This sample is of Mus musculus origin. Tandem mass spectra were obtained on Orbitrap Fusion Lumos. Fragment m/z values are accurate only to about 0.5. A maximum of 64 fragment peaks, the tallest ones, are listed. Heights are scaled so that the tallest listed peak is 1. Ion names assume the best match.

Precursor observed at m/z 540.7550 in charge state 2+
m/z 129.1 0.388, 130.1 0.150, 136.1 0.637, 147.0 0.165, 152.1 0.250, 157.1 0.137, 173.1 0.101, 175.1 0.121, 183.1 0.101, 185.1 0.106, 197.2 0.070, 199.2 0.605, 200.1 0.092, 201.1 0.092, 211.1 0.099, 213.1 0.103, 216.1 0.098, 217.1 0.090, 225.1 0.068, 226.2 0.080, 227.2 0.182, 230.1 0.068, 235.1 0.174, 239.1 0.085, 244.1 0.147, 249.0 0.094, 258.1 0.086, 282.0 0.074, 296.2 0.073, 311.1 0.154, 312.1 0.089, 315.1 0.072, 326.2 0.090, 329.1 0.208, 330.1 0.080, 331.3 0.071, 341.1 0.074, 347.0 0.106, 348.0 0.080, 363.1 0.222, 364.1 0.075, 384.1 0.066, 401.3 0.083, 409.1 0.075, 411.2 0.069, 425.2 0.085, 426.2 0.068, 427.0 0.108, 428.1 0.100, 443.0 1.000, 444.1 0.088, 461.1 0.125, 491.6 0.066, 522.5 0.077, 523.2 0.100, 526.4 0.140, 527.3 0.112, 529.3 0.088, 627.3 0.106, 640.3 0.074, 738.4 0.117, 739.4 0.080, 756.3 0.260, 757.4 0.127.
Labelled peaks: y1-H2O 129.1, imm(Y) 136.1, y1 147.0, a2 199.2, y2-H3PO4 216.1, b2 227.2, y2-H2O 296.2, y3-H3PO4 or y5^2+ 363.1, y3 461.1, y4-H3PO4 526.4, y5-H3PO4 627.3, y6-H3PO4 756.3, y6-H3PO4 iso1 757.4
Putative peptide: LIETYFS[Phospho]K
Reliability: fairly high, 95%
Competing matches: LIET[Phospho]YFSK (very low, 5%)
Localization is not certain.
Modified residues: phosphorylation on S7
Formula: C48H74N9O17P
Theoretical neutral mass: 1079.4940 Da
Precursor error: +1.3 ppm
Intensity explained: 34%
Measured neutral mass: 1079.495 Da
Residues whose order the peaks leave open: E3-Y5, F6-S7